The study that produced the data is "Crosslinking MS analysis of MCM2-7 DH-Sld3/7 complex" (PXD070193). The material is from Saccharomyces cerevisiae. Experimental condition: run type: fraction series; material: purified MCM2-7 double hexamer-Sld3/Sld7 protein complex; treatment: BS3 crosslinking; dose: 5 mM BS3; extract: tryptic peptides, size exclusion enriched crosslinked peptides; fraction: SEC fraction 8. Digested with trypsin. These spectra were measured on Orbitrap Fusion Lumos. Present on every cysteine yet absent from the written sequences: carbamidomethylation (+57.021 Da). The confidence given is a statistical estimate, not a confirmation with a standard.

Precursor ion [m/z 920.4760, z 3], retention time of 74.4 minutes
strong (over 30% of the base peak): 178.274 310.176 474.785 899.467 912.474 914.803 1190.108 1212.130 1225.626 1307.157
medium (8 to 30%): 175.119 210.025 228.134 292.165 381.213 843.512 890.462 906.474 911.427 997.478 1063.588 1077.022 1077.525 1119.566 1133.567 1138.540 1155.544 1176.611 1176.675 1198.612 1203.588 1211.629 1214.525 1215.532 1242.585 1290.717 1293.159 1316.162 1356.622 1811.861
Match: (pyro)-QLNEMRELGTSNLNLDARNLLAYK, firm, 99%
Molecular formula: C118H195N35O39S; Mass error: -0.4 ppm; Cleavages seen: 13 of 23; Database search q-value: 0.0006; Taxon: Saccharomyces cerevisiae; Neutral mass: 2758.406 Da; Residues the ladder does not order: Q1-L8, G9-T10, A17-N19
Annotation:
int(LN)	228.13
y(2)-H2O	292.17
y(2)	310.18
y(3)	381.21
y(8) 2+	474.79
precursor-NH3 3+	914.80
b(8)	997.48
y(9)	1063.59
b(19) 2+	1077.02
b(19) 2+ iso1	1077.53
b(20) 2+	1133.57
b(10)	1155.54
y(10)	1176.68
b(21) 2+	1190.11
b(22) 2+	1225.63
b(11)	1242.59
y(11)	1290.72
b(23) 2+	1307.16
b(12)	1356.62
b(16)	1811.86